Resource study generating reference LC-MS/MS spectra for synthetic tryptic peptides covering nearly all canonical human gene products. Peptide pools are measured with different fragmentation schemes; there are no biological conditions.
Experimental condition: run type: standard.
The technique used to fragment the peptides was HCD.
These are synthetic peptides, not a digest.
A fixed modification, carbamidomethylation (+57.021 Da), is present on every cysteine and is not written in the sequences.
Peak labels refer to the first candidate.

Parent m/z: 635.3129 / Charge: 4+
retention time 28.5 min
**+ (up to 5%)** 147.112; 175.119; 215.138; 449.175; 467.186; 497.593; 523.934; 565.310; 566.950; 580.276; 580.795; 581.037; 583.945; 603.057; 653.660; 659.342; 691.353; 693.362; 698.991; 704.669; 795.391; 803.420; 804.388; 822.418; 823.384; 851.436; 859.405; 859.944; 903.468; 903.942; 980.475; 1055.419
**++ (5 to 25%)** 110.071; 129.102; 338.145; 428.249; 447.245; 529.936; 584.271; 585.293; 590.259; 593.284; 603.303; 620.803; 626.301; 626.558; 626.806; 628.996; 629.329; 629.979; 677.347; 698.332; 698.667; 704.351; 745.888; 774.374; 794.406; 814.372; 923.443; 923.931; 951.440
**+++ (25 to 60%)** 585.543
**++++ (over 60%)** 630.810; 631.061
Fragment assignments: y1 +K (147.112), y4 +PPS (428.249), y5 +H (565.310), y8(2+) +AEK (447.245), y11(2+) +TMD (620.803), y12(2+) +I (677.347), y13(2+) +H (745.888), y13(3+) (497.593), y14(2+) +P (794.406), y14(3+) (529.936), y16(2+) +EE (923.443), y17(3+) +I (653.660), y18(3+) +I (691.353), y20(4+) +HE (585.293), y21(4+) +A (603.057), b3 +EAH (338.145), b4 +E (467.186), b5 +I (580.276), b6 +I (693.362), b8 +EE (951.440), b10(2+) +PH (593.284), b14(2+) (823.384), y1-H2O (129.102), b4-H2O (449.175), b7-H2O (804.388), b10-H2O(2+) (584.271), b14-H2O(2+) (814.372), p-H2O(4+) (630.810), p-NH3(4+) (631.061), internal IT (215.138), immonium H (110.071), y20(4+) iso1 (585.543), y21(4+) iso1 (603.303)
Proposed peptide: EAHEIIEEPHITMDAEKHPPSK
ID confidence: firm
Chemical formula: C110H172N30O37S | Monoisotopic mass: 2537.2220 Da | Mass error: +0.2 ppm | Matched intensity: 68% | Backbone bonds with an ion: 14 of 21 | Measured neutral mass: 2537.222 Da